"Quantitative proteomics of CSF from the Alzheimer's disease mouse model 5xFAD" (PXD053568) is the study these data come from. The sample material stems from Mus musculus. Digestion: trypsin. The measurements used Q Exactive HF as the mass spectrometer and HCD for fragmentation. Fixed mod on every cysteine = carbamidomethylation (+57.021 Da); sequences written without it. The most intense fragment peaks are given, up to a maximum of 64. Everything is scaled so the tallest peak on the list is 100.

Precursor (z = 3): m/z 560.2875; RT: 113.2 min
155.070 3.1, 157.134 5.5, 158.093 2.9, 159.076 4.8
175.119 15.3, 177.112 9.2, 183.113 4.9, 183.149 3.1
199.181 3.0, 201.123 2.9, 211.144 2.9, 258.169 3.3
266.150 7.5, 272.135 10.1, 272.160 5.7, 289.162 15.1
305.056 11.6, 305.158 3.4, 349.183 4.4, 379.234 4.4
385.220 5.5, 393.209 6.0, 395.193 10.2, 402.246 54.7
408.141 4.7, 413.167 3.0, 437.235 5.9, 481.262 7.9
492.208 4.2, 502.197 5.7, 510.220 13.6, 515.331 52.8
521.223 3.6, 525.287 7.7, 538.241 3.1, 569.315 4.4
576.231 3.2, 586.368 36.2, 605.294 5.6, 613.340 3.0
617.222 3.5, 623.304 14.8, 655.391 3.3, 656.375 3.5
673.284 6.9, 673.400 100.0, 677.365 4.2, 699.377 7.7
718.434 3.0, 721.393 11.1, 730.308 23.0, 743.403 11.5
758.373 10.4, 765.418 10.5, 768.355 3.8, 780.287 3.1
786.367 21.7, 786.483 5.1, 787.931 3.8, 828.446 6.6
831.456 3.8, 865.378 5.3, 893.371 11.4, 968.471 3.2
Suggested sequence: LP(ox)CVEDYLSAILNR
Posterior probability: 0.50
Runners-up: none of these, probability 0.50
Fragment matches: y1-17 at 158.093 | internal SA at 159.076 | y1 at 175.119 | internal LS-18 at 183.113 | internal LS at 201.123 | y4^2 at 258.169 | y2-17 at 272.135 | internal LSA at 272.160 | y2 at 289.162 | y3-17 at 385.220 | y3 at 402.246 | internal EDY at 408.141 | internal P(ox)CVE at 502.197 | y4 at 515.331 | internal EDYL at 521.223 | y5 at 586.368 | internal P(ox)CVED at 617.222 | y6-18 at 655.391 | y6-17 at 656.375 | y6 at 673.400 | b6 at 730.308 | internal P(ox)CVEDY at 780.287 | y7 at 786.483 | a7 at 865.378 | b7 at 893.371